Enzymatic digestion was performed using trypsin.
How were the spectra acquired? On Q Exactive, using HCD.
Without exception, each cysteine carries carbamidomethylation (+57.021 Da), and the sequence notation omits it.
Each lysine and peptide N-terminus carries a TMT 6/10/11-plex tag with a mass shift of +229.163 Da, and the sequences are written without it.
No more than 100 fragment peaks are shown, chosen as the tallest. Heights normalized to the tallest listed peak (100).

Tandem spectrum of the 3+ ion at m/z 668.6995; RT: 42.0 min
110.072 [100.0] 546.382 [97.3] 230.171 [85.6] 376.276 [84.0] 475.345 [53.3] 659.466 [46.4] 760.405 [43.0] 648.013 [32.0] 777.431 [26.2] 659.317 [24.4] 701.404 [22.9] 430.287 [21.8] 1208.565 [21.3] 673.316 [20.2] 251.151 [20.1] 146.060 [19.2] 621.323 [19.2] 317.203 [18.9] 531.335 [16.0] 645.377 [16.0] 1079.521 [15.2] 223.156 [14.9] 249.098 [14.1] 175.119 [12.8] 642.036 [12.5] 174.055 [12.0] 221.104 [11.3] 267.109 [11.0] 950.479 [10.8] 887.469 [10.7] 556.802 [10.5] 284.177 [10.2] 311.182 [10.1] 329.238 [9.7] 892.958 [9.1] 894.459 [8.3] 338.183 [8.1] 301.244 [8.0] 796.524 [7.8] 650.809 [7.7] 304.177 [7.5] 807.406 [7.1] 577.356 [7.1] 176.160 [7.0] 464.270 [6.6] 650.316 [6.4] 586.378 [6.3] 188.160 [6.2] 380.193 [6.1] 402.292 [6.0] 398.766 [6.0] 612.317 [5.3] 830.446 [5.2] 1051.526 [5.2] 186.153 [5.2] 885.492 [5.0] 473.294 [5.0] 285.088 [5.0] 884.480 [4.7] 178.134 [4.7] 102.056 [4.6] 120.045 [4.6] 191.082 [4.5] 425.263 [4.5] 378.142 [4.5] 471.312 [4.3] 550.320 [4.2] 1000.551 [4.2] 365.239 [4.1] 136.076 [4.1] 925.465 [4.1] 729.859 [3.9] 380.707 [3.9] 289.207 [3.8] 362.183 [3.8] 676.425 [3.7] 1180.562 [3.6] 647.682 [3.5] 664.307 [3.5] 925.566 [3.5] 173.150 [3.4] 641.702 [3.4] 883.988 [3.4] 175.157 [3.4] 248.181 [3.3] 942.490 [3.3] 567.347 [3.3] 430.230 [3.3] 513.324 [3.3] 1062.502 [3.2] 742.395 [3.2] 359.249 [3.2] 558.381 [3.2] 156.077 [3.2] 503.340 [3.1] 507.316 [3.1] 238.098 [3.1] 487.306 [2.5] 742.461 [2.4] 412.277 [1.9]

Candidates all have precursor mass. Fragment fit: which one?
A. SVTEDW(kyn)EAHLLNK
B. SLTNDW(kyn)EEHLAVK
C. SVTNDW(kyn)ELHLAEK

The answer is SLTNDW(kyn)EEHLAVK, option B.

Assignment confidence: 90%
Fragment ions: 376.276 [y(1)], 475.345 [y(2)], 546.382 [y(3)], 659.466 [y(4)], 796.524 [y(5)], 398.766 [y(5)++], 925.566 [y(6)], 317.203 [b(1)], 430.287 [b(2)], 531.335 [b(3)], 645.377 [b(4)], 760.405 [b(5)], 950.479 [b(6)], 1079.521 [b(7)], 1208.565 [b(8)], 673.316 [b(9)++], 729.859 [b(10)++], 359.249 [y(1)-NH3], 412.277 [b(2)-H2O], 513.324 [b(3)-H2O], 742.395 [b(5)-H2O], 1062.502 [b(7)-NH3], 664.307 [b(9)-H2O++], 289.207 [a(1)], 402.292 [a(2)], 503.340 [a(3)], 1051.526 [a(7)], 1180.562 [a(8)], 223.156 [int(HL-CO)], 249.098 [int(EH-H2O)], 251.151 [int(HL)], 267.109 [int(EH)], 362.183 [int(EHL-H2O)], 380.193 [int(EHL)], 102.056 [imm. E], 110.072 [imm. H], 230.171 [tag ion]